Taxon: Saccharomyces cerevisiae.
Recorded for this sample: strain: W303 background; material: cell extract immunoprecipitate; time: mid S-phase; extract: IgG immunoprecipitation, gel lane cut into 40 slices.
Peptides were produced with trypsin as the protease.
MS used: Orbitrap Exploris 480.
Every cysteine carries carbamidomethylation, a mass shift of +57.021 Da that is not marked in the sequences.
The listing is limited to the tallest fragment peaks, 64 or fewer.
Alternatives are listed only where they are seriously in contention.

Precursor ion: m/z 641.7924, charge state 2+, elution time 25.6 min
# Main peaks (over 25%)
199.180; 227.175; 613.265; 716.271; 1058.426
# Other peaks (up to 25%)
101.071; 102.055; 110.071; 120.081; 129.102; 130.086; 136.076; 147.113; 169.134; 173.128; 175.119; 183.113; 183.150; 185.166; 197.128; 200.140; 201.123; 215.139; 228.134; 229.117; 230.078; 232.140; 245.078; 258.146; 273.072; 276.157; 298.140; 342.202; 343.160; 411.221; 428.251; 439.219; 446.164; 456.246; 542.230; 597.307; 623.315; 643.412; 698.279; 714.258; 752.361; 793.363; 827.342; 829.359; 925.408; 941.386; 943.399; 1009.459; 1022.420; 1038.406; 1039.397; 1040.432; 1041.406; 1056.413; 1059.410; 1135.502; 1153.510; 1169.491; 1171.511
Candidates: {"LCEQEYLDGR": 0.90}
Modified residues: only the fixed ones | Molecular formula: C53H83N15O20S | Precursor mass error: +3.3 ppm | Cleavages seen: 6 of 9 | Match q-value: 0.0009 | Species: Saccharomyces cerevisiae
Fragment assignments:
* 101.071 = imm. Q
* 102.055 = imm. E
* 136.076 = imm. Y
* 175.119 = y1
* 232.140 = y2
* 623.315 = y5
* 752.361 = y6
* 1009.459 = y8
* 1169.491 = y9